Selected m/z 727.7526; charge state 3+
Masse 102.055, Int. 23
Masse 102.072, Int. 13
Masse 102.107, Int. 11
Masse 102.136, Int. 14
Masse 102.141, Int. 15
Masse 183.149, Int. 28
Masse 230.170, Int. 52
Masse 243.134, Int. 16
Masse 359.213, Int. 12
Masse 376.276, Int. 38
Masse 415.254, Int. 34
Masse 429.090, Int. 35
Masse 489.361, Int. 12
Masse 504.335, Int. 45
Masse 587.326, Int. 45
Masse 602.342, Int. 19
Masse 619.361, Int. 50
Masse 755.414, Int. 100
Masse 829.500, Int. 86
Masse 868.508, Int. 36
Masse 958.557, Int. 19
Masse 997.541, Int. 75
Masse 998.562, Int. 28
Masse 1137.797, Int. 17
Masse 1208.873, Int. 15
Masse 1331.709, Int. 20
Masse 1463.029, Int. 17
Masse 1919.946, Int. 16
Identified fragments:
376.276 → y1 +K[TMT6plex]
504.335 → y2 +Q
619.361 → y3 +D
829.500 → y5 +PI
415.254 → y5^2+
359.213 → b1 +[TMT6plex]-E
587.326 → b3 +VE
755.414 → b5 +PA
868.508 → b6 +L
997.541 → b7 +E
602.342 → y3-17
243.134 → int(LE)
102.055 → immonium E
230.170 → tag ion
Peptide: [TMT6plex]-EVEPALELLEPIDQK[TMT6plex]
Certainty: 99%
Modified residues: a TMT 6/10/11-plex tag on the N-terminus and a TMT 6/10/11-plex tag on K15 | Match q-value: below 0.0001 | Source protein: Rab GDP dissociation inhibitor alpha (Gdi1, P50398) | Species: Rattus norvegicus | Precursor neutral mass: 2180.236 Da | Order taken from the database: V2-E3, P4-A5, L8-E10, P11-I12

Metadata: Organism of origin: Rattus norvegicus. The sample: strain: INS-1E; material: cell lysate; medium: Krebs-Ringer bicarbonate HEPES buffer; multiplexed conditions: high glucose 16.7 mM and low glucose 2.5 mM at 5, 30 and 60 min. Cleaved with trypsin. Data were collected on LTQ Orbitrap Elite.